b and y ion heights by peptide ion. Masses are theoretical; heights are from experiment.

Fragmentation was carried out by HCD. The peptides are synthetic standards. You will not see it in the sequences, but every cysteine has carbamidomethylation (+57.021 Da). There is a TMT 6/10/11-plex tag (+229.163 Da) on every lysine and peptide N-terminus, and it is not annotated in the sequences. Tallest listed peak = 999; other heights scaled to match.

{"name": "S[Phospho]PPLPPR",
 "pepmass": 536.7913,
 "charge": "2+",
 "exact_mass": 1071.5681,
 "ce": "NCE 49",
 "msms": [[704.358, 100, "b4"], [676.414, 779, "y6"], [579.361, 589, "y5"], [494.221, 50, "b2"], [482.309, 140, "y4"], [397.169, 619, "b1"], [369.224, 999, "y3"], [338.711, 60, "y6++"], [290.184, 30, "y5++"], [272.172, 250, "y2"], [175.119, 929, "y1"]]}

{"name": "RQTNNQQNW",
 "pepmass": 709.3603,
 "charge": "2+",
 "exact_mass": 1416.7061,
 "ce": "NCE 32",
 "msms": [[1213.624, 120, "b8"], [1099.581, 260, "b7"], [971.522, 250, "b6"], [843.463, 90, "b5"], [729.421, 90, "b4"], [615.378, 60, "b3"], [607.315, 999, "b8++"], [550.294, 569, "b7++"], [486.265, 260, "b6++"], [447.199, 40, "y3"], [422.235, 80, "b5++"], [386.271, 60, "b1"], [319.140, 130, "y2"], [205.097, 100, "y1"]]}

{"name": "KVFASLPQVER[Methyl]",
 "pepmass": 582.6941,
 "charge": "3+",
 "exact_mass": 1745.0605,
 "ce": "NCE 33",
 "msms": [[1159.647, 50, "y10"], [1104.718, 90, "b6"], [1060.579, 120, "y9"], [991.634, 60, "b5"], [913.510, 150, "y8"], [904.602, 30, "b4"], [842.473, 150, "y7"], [779.474, 120, "b10++"], [755.441, 70, "y6"], [714.953, 90, "b9++"], [686.497, 20, "b2"], [665.418, 370, "b8++"], [642.357, 779, "y5"], [601.389, 40, "b7++"], [587.428, 30, "b1"], [552.863, 999, "b6++"], [545.304, 70, "y4"], [496.321, 779, "b5++"], [452.805, 380, "b4++"], [417.286, 460, "b3++"], [343.752, 410, "b2++"], [321.682, 230, "y5++"], [318.177, 40, "y2"], [294.218, 330, "b1++"], [189.135, 809, "y1"]]}

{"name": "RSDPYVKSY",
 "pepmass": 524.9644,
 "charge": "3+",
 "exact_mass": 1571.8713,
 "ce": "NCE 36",
 "msms": [[985.556, 320, "y6"], [888.503, 20, "y5"], [848.446, 10, "b5"], [725.440, 50, "y4"], [626.371, 100, "y3"], [588.330, 40, "b3"], [424.727, 20, "b5++"], [386.271, 10, "b1"], [294.669, 999, "b3++"], [269.113, 10, "y2"], [237.155, 10, "b2++"], [182.081, 20, "y1"]]}

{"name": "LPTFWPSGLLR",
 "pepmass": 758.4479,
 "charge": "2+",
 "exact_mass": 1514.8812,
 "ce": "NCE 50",
 "msms": [[1173.641, 80, "y10"], [1076.589, 20, "y9"], [975.541, 60, "y8"], [874.502, 50, "b5"], [828.473, 90, "y7"], [688.423, 230, "b4"], [642.393, 340, "y6"], [545.341, 50, "y5"], [541.355, 310, "b3"], [488.274, 80, "y8++"], [458.309, 110, "y4"], [401.287, 40, "y3"], [343.254, 979, "b1"], [288.203, 110, "y2"], [175.119, 999, "y1"]]}

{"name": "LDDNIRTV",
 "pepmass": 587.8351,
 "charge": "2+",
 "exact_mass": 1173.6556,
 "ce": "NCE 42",
 "msms": [[832.416, 140, "y7"], [800.435, 210, "b5"], [717.389, 360, "y6"], [687.351, 989, "b4"], [602.362, 629, "y5"], [573.308, 999, "b3"], [529.296, 70, "b7++"], [478.772, 240, "b6++"], [458.281, 450, "b2"], [375.235, 110, "y3"], [343.254, 220, "b1"], [219.134, 180, "y2"], [118.086, 40, "y1"]]}

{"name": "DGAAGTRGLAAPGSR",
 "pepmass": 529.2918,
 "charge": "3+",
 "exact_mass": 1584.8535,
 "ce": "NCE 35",
 "msms": [[728.405, 150, "y8"], [706.378, 140, "b14++"], [702.362, 30, "b6"], [671.383, 40, "y7"], [662.862, 120, "b13++"], [621.339, 999, "y14++"], [601.314, 60, "b5"], [585.825, 340, "b11++"], [558.299, 170, "y6"], [550.307, 100, "b10++"], [544.293, 60, "b4"], [521.791, 30, "y11++"], [514.788, 40, "b9++"], [493.281, 10, "y10++"], [487.262, 100, "y5"], [473.256, 60, "b3"], [458.246, 20, "b8++"], [429.735, 140, "b7++"], [416.225, 160, "y4"], [402.219, 10, "b2"], [345.197, 599, "b1"], [319.172, 20, "y3"], [262.151, 10, "y2"], [244.135, 10, "y5++"], [208.616, 30, "y4++"], [175.119, 260, "y1"]]}

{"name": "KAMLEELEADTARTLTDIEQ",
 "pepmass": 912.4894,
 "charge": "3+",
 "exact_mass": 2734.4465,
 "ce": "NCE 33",
 "msms": [[1588.866, 51, "b10"], [1575.786, 51, "y14"], [1462.702, 68, "y13"], [1333.659, 169, "y12"], [1295.196, 660, "b19++"], [1262.622, 136, "y11"], [1230.675, 491, "b18++"], [1174.133, 999, "b17++"], [1160.675, 68, "b6"], [1147.595, 152, "y10"], [1116.619, 220, "b16++"], [1066.095, 203, "b15++"], [1046.548, 68, "y9"], [1031.632, 85, "b5"], [1009.553, 85, "b14++"], [959.029, 102, "b13++"], [880.979, 68, "b12++"], [845.460, 85, "b11++"], [794.936, 423, "b10++"], [737.423, 356, "b9++"], [701.904, 830, "b8++"], [637.383, 542, "b7++"], [605.278, 51, "y5"], [587.428, 68, "b1"], [580.841, 762, "b6++"], [516.320, 322, "b5++"], [504.230, 34, "y4"], [451.799, 136, "b4++"], [395.257, 136, "b3++"], [389.203, 51, "y3"], [329.736, 51, "b2++"], [294.218, 34, "b1++"], [276.119, 254, "y2"], [147.076, 643, "y1"]]}

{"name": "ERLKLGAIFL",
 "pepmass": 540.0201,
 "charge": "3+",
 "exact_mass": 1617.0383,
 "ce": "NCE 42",
 "msms": [[1226.798, 40, "b7"], [1155.761, 40, "b6"], [743.979, 20, "b9++"], [670.445, 190, "b8++"], [630.424, 10, "y9++"], [628.398, 30, "b3"], [613.903, 999, "b7++"], [578.384, 599, "b6++"], [549.874, 40, "b5++"], [515.314, 40, "b2"], [493.332, 40, "b4++"], [359.213, 50, "b1"], [279.170, 390, "y2"], [258.161, 60, "b2++"], [132.102, 250, "y1"]]}

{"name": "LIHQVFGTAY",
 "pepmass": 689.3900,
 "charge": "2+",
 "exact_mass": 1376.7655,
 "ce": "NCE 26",
 "msms": [[1024.614, 140, "b7"], [967.593, 240, "b6"], [820.524, 879, "b5"], [721.456, 380, "b4"], [598.853, 639, "b9++"], [593.397, 340, "b3"], [563.335, 579, "b8++"], [558.256, 240, "y5"], [512.811, 579, "b7++"], [484.300, 639, "b6++"], [456.338, 120, "b2"], [411.187, 60, "y4"], [410.766, 999, "b5++"], [354.166, 40, "y3"], [253.118, 80, "y2"], [182.081, 100, "y1"]]}

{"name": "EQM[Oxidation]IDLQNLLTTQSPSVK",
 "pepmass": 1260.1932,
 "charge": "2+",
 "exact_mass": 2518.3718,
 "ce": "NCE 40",
 "msms": [[1772.996, 20, "y14"], [1657.969, 30, "y13"], [1544.885, 40, "y12"], [1443.771, 30, "b10"], [1416.826, 80, "y11"], [1330.687, 50, "b9"], [1302.783, 70, "y10"], [1217.603, 80, "b8"], [1189.699, 130, "y9"], [1103.560, 70, "b7"], [1076.615, 260, "y8"], [975.567, 250, "y7"], [874.520, 140, "y6"], [862.418, 230, "b5"], [746.461, 460, "y5"], [659.429, 999, "y4"], [634.307, 130, "b3"], [562.376, 70, "y3"], [487.271, 410, "b2"], [475.344, 190, "y2"], [376.276, 649, "y1"], [359.213, 330, "b1"]]}